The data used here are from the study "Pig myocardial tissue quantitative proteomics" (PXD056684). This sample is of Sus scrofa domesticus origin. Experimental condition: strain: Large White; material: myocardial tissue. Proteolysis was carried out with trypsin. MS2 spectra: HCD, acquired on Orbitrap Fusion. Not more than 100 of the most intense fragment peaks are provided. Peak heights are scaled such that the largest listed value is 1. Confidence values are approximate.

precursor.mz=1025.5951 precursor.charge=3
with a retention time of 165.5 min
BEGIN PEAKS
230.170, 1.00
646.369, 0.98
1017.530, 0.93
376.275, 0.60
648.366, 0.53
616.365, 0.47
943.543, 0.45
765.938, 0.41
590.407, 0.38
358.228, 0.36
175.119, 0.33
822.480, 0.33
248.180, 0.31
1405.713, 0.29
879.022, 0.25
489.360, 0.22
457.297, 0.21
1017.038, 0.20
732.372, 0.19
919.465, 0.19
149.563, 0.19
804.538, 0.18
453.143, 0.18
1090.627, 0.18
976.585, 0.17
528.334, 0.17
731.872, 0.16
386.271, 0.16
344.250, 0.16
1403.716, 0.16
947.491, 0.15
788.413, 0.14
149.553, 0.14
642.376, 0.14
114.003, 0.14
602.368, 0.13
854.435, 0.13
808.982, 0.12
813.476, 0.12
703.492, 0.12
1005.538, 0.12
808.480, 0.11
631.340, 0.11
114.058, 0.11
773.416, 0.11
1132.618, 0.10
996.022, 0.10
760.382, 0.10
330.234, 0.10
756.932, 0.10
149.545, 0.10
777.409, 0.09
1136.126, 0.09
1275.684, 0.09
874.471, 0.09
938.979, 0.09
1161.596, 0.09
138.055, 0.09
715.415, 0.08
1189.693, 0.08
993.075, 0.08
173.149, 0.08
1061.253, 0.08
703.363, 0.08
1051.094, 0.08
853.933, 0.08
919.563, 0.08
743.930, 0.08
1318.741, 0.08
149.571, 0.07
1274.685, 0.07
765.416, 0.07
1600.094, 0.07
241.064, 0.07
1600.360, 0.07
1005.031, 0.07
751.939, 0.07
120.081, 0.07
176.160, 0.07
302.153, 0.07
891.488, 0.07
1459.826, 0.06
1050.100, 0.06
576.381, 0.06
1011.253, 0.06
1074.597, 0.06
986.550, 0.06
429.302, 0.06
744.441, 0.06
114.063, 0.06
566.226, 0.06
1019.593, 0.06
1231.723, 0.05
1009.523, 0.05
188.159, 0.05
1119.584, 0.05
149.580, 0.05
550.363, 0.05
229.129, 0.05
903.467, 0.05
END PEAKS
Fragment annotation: 376.275: y1, 489.360: y2, 590.407: y3, 703.492: y4, 804.538: y5, 919.563: y6, 976.585: y7, 1090.627: y8, 1189.693: y9, 1318.741: y10, 358.228: b1, 457.297: b2, 528.334: b3, 642.376: b4, 773.416: b5, 874.471: b6, 1231.723: b7, 616.365: b7++, 715.415: b9++, 765.938: b10++, 822.480: b11++, 879.022: b12++, 943.543: b13++, 993.075: b14++, 1050.100: b15++, 1136.126: b17++, 756.932: b10-H2O++, 813.476: b11-H2O++, 330.234: a1, 429.302: a2, 1019.593: p-H2O+++, 230.170: whole tag
First choice: [TMT6plex]-QVANMTK[TMT6plex]PTTIIEVNGDTITIK[TMT6plex]
Confidence in the match: 99%
Monoisotopic mass: 3073.7666 Da
Error: -1.0 ppm
Explained intensity: 42%
Bond coverage: 20 of 21
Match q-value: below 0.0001